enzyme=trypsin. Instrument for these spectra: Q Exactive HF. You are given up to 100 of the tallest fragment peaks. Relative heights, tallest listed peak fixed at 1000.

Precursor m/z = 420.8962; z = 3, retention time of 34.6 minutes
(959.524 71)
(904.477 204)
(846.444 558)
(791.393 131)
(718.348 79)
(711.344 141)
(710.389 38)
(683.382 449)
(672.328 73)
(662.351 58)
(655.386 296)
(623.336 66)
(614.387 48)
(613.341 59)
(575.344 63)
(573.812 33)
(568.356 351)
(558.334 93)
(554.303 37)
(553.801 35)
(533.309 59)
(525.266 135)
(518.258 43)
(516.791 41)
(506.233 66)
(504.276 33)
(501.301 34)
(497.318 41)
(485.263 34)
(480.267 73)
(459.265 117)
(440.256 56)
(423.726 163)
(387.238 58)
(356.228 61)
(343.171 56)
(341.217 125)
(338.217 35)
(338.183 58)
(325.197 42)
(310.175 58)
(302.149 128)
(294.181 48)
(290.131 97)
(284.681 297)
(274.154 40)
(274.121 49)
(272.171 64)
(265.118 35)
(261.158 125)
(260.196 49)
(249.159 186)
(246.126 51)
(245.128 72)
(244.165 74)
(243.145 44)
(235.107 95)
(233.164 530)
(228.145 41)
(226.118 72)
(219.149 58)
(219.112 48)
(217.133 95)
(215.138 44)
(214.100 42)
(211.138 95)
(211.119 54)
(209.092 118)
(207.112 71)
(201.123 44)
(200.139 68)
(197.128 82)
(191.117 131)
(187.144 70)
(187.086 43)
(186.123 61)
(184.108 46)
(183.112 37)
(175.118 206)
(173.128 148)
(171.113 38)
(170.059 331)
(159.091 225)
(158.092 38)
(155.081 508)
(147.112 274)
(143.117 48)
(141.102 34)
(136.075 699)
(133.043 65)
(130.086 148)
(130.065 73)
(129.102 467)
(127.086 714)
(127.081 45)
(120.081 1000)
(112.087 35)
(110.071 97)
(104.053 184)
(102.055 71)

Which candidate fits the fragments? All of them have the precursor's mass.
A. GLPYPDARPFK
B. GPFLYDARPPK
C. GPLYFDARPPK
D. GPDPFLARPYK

B, GPFLYDARPPK.

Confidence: confident, 99%
What each peak is:
  112.09 imm. R-NH3
  120.08 imm. F
  127.09 a2
  129.10 y1-H2O
  130.09 y1-NH3
  136.08 imm. Y
  147.11 y1
  155.08 b2
  171.11 y3 2+
  217.13 internal-PF-CO
  228.15 internal-AR
  233.16 internal-FL-CO
  244.17 y2
  245.13 internal-PF
  249.16 y4 2+
  261.16 internal-FL
  274.15 a3
  284.68 y5 2+
  302.15 b3
  325.20 internal-ARP
  341.22 y3
  343.17 internal-DAR
  423.73 y7 2+
  480.27 y8 2+
  497.32 y4
  506.23 internal-YDAR
  553.80 y9 2+
  554.30 y9 2+ 13C
  568.36 y5
  683.38 y6
  846.44 y7
  959.52 y8